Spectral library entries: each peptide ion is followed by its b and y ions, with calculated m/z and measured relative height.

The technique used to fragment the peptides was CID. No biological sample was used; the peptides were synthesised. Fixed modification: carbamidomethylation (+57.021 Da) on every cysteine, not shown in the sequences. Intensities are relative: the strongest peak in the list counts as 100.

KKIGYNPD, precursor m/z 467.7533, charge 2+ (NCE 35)
231.098:100 y2
257.197:8 b2
345.140:15 y3
352.708:7 b6++
370.281:17 b3
401.235:15 b7++
427.303:8 b4
508.204:1 y4
565.225:7 y5
590.366:25 b5
678.309:20 y6
704.409:70 b6
806.404:10 y7

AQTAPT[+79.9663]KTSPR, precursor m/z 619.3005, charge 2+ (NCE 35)
175.119:1 y1
200.103:24 b2
272.172:38 y2
301.151:10 b3
359.204:18 y3
372.188:11 b4
385.184:20 y6++
433.710:25 y7++
440.202:3 b8++
460.251:28 y4
469.241:18 b5
483.718:8 b9++
519.753:82 y9++
532.245:10 b10++
583.782:41 y10++
588.346:100 y5
650.255:4 b6
769.360:31 y6
778.349:7 b7
866.413:65 y7
879.397:12 b8
937.450:21 y8
966.429:21 b9
1038.498:25 y9
1063.482:2 b10

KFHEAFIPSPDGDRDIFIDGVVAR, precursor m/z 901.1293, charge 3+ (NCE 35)
413.230:3 b3
485.761:4 b8++
501.314:36 y5
542.272:4 b4
613.309:7 b5
616.341:3 y6
630.857:21 y11++
688.370:1 y12++
716.881:74 y13++
729.425:2 y7
760.378:10 b6
774.394:2 y14++
799.392:2 b14++
822.921:5 y15++
856.905:9 b15++
866.437:6 y16++
873.462:36 b7
876.494:6 y8
913.447:1 b16++
914.963:100 y17++
970.515:2 b8
971.505:40 y18++
986.981:2 b17++
989.578:9 y9
1043.523:2 b18++
1045.039:54 y19++
1057.547:2 b9
1080.558:70 y20++
1101.037:29 b19++
1104.605:3 y10
1129.547:2 b20++
1145.079:50 y21++
1213.609:19 y22++
1228.616:3 b22++
1260.706:2 y11
1264.134:2 b23++
1269.626:16 b11
1287.143:7 y23++
1432.754:1 y13
1441.675:5 b13

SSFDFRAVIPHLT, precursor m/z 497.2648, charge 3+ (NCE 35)
175.071:9 b2
233.150:2 y2
370.208:3 y3
406.190:2 b7++
437.167:9 b4
453.780:6 y8++
455.725:9 b8++
467.261:22 y4
512.267:5 b9++
527.314:30 y9++
580.345:9 y5
584.827:22 y10++
629.322:6 b11++
658.362:100 y11++
679.414:2 y6
685.864:4 b12++
701.878:6 y12++
750.451:1 y7
811.373:1 b7
910.442:2 b8

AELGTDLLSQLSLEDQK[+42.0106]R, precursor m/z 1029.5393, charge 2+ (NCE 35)
345.224:4 y2
472.240:2 b5
473.283:20 y3
587.267:4 b6
588.310:43 y4
700.351:11 b7
717.353:54 y5
793.923:2 y13++
813.435:23 b8
830.437:39 y6
844.447:1 y14++
872.957:6 y15++
900.467:10 b9
917.469:100 y7
929.499:21 y16++
942.483:1 b17++
994.021:2 y17++
1141.610:43 b11
1158.611:24 y9
1228.642:20 b12
1245.643:94 y10
1341.726:15 b13
1358.727:28 y11
1470.769:20 b14
1471.812:19 y12
1585.796:8 b15
1586.838:8 y13
1687.886:1 y14
1713.854:4 b16
1744.908:1 y15
1883.960:7 b17